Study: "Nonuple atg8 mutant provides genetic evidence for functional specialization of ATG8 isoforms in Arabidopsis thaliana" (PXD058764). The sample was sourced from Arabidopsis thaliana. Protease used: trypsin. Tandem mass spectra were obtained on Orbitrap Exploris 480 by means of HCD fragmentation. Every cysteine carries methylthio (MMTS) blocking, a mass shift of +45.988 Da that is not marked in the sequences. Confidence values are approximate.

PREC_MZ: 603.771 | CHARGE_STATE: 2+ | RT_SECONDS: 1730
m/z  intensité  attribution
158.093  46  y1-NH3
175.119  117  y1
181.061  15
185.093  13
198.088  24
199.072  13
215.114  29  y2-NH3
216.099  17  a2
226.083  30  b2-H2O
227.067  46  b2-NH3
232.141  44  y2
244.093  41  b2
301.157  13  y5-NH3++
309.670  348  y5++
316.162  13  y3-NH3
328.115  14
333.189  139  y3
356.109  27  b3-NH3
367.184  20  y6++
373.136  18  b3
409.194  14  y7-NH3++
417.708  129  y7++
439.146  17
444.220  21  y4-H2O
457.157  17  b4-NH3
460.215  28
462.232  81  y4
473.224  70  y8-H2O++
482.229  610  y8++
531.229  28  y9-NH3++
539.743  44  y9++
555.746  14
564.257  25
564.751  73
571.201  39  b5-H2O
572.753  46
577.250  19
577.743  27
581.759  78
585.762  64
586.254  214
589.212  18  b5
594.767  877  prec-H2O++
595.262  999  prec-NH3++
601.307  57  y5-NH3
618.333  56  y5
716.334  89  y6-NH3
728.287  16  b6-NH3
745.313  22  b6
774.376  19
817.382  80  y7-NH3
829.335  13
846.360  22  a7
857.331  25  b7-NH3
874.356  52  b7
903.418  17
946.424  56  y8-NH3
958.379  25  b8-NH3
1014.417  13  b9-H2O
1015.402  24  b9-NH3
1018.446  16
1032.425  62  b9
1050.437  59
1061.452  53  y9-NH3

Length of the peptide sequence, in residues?
It has 10 residues.

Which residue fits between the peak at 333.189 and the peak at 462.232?
The residue mass of glutamate (E) is 129.043, which matches the gap of 129.043.

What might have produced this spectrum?
QDETDRETGR
How sure: near certain

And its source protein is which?
Phragmoplastin DRP1A (DRP1A, P42697), residues 108 to 117; it is shared, with other genes numbering 1.

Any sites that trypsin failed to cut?
The enzyme failed to cut after R6, giving a count of 1.